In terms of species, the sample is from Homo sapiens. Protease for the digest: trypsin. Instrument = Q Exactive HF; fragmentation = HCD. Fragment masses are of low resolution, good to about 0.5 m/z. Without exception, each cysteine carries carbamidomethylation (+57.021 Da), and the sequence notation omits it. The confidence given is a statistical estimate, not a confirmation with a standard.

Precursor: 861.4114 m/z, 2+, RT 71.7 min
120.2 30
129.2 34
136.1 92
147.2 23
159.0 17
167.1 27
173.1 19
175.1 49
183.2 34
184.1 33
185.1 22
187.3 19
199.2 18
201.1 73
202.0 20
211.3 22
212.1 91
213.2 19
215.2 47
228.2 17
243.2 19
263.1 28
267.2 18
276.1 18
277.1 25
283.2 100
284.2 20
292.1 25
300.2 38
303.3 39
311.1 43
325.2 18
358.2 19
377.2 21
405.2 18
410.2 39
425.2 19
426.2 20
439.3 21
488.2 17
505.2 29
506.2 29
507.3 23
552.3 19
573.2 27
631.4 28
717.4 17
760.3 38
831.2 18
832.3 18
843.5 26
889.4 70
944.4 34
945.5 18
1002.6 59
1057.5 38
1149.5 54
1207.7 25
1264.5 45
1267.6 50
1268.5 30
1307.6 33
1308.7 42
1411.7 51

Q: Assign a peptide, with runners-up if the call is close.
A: {"YFFDFLEEQAEKR": "firm"}

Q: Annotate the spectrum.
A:
m/z 120.2: imm F
m/z 175.1: y1
m/z 283.2: a2
m/z 303.3: y2
m/z 311.1: b2
m/z 573.2: b4
m/z 631.4: y5
m/z 760.3: y6
m/z 889.4: y7
m/z 944.4: b7-H2O
m/z 945.5: b7-H2O isotope
m/z 1002.6: y8
m/z 1149.5: y9
m/z 1264.5: y10
m/z 1411.7: y11

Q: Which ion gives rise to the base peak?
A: At m/z 283.2 the ion is a2, which denotes the first 2 residues (YF), charge 1+, minus CO.

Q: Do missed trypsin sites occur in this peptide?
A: 1: after K12.

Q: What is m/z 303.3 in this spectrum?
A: The peak at m/z 303.3 comes from y2, that is, the last 2 residues (KR), charge 1+.

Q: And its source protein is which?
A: Plexin-D1 (PLXND1, Q9Y4D7), residues 1739 to 1751.